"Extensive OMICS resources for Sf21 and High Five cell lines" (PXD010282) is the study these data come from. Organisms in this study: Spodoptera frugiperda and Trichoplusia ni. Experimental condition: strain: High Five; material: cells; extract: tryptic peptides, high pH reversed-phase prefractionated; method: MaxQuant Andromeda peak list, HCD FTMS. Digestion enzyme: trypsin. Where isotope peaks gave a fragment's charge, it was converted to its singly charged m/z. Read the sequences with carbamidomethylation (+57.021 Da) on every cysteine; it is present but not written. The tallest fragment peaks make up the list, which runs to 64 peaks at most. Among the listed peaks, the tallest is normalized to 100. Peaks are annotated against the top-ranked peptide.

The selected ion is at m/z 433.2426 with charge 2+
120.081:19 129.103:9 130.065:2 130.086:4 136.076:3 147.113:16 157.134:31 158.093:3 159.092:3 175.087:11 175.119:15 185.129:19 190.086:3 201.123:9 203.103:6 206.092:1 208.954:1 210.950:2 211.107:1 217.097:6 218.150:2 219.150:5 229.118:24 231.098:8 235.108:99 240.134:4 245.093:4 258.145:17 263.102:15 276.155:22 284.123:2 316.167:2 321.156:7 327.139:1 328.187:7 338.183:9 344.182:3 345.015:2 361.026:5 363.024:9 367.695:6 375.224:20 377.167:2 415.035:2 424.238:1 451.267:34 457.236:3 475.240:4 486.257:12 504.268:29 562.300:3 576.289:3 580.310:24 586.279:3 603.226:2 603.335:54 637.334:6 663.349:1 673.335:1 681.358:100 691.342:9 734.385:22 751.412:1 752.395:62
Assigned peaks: 175.119 = y1, 338.183 = y2, 451.267 = y3, 580.310 = y4, 681.358 = y5, 752.395 = y6, 185.129 = b2, 158.093 = y1-17, 321.156 = y2-17, 562.300 = y4-18, 663.349 = y5-18, 734.385 = y6-18, 367.695 = y6-18^2, 157.134 = a2, 424.238 = precursor-18^2, 203.103 = internal-TE-28, 231.098 = internal-TE, 344.182 = internal-TEL, 136.076 = imm. Y
Candidate: LATELYR
Certainty: high, 99%
Not ruled out: none found
Elemental formula: C39H64N10O12 | Theoretical neutral mass: 864.4705 Da | Bonds covered: 6 of 6 | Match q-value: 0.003 | Measured neutral mass: 864.471 Da | Order taken from the database: none